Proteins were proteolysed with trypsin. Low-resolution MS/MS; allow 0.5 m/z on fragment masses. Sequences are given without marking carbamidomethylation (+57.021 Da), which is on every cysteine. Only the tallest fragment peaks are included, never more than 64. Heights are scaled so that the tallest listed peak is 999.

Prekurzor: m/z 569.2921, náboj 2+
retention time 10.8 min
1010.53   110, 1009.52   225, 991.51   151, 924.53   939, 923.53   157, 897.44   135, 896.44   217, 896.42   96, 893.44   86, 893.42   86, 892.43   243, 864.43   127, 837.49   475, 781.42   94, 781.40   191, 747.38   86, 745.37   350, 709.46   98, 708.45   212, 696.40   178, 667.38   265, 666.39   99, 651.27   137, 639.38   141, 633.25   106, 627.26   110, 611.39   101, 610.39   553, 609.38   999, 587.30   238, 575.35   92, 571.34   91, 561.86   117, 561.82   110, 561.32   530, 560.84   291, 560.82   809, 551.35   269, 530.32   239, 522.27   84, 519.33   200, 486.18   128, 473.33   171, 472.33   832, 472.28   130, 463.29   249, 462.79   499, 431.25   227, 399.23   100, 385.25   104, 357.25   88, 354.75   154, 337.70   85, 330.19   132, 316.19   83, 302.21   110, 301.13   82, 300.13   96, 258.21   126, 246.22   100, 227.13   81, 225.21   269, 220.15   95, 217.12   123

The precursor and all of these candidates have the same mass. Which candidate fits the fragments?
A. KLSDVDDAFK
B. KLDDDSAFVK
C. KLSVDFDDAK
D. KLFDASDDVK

It is B, KLDDDSAFVK. Number of matched b and y ions: 3 for A, 13 for B, 3 for C and 6 for D.

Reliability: near certain
Fragment assignments: 225.21 [b2-NH3]; 246.22 [y2]; 357.25 [b3]; 472.33 [b4]; 473.33 [b4 13C]; 551.35 [y5]; 587.30 [b5]; 666.39 [y6]; 745.37 [b7]; 781.40 [y7]; 892.43 [b8]; 893.42 [b8 13C]; 896.44 [y8]; 897.44 [y8 13C]; 991.51 [b9]; 1009.52 [y9]; 1010.53 [y9 13C]